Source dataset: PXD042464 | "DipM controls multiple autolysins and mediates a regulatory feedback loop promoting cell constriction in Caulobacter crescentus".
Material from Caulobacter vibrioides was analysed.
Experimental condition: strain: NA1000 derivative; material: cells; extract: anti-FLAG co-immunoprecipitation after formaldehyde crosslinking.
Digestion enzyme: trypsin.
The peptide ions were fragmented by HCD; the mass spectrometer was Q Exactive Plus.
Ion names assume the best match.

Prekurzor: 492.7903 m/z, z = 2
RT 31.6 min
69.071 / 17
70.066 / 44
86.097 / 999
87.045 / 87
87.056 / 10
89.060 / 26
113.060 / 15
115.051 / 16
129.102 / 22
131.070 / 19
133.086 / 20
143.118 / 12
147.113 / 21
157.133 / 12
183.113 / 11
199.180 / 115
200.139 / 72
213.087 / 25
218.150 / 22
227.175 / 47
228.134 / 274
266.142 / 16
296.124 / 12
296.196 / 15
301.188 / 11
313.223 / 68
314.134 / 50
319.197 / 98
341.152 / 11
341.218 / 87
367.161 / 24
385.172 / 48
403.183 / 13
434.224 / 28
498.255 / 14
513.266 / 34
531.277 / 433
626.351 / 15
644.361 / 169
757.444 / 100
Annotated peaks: 147.11 y1 +K; 218.15 y2 +A; 319.20 y3 +T; 434.22 y4 +D; 531.28 y5 +P; 266.14 y5^2; 644.36 y6 +I; 757.44 y7 +I; 115.05 b2 +GG; 228.13 b3 +I; 341.22 b4 +I; 129.10 y1-18; 301.19 y3-18; 513.27 y5-18; 626.35 y6-18; 87.06 a2; 200.14 a3; 313.22 a4; 199.18 int(II-28); 213.09 int(PD); 227.18 int(II); 296.12 int(PDT-18); 314.13 int(PDT); 385.17 int(PDTA); 70.07 immonium P; 86.10 immonium L/I
Possible identities: {"GGIIIPDTAK": "secure, 99%"}
Calculated monoisotopic mass: 983.5651 Da
Precursor error: +0.9 ppm
Source protein: Co-chaperonin GroES (groES, B8H164)
Residues: 23-32
Species: Caulobacter vibrioides
Precursor neutral mass: 983.566 Da